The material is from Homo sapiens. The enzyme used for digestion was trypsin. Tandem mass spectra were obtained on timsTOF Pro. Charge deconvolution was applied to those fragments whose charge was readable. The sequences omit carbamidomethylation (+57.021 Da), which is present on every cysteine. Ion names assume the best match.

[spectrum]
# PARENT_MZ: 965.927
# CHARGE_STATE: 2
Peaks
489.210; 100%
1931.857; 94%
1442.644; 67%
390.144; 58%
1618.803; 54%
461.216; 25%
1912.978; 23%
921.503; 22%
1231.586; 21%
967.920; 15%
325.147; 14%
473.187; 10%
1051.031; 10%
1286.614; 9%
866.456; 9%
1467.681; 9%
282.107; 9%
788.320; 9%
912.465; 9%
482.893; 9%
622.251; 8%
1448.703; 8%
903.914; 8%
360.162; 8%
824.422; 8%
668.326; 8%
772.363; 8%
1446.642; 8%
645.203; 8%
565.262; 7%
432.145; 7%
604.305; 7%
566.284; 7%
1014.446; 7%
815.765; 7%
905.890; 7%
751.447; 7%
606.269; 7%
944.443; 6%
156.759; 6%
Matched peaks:
824.422	y7
1442.644	y13
390.144	b3 +TCQ
489.210	b4 +V
788.320	b7 +PDS
461.216	a4
Shortlist: {"TCQVPDSMTSAACFSLR": "90%"}
Formula: C78H127N23O28S3
Theoretical neutral mass: 1929.8383 Da
Bond coverage: 4 of 16